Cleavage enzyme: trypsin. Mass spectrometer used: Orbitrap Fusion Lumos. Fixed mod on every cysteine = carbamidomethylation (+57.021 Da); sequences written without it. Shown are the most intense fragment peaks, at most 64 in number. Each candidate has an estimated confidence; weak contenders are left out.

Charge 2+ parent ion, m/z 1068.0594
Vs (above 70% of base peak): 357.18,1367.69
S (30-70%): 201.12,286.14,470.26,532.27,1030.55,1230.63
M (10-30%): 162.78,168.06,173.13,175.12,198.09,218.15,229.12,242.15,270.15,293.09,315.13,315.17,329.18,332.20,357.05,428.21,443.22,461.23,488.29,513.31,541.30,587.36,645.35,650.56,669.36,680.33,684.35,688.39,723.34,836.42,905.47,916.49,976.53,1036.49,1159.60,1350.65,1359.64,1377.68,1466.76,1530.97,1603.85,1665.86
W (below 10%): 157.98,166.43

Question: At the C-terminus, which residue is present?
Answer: Lysine, i.e. K.

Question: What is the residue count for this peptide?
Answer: It has 21 residues.

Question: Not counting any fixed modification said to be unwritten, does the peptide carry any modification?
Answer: The answer is no.

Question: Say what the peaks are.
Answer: y2 (218.15); y3 (332.20); y4 (461.23); y5 (532.27); y6 (645.35); y10 (1030.55); y11 (1159.60); y12 (1230.63); y13 (1367.69); y13^2 (684.35); y14 (1466.76); y16 (1665.86); b2 (229.12); b3 (286.14); b4 (357.18); b5 (470.26); b6 (541.30); b7 (669.36); b10 (976.53); b14 (1377.68); b16 (1603.85); y3-NH3 (315.17); y4-H2O (443.22); y13-NH3 (1350.65); b14-H2O (1359.64); b14-H2O^2 (680.33); a2 (201.12); a4 (329.18); internal-IGA (242.15); internal-AEN (315.13); internal-IAEN (428.21)

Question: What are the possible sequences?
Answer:
#1 DIGAIAQVHAENGTLIAENAK, 0.99

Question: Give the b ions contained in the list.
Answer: b2, b3, b4, b5, b6, b7, b10, b14 and b16.

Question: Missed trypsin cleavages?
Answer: The peptide contains none.

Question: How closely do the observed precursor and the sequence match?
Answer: Error in ppm: +1.1 (calculated m/z 1068.0582).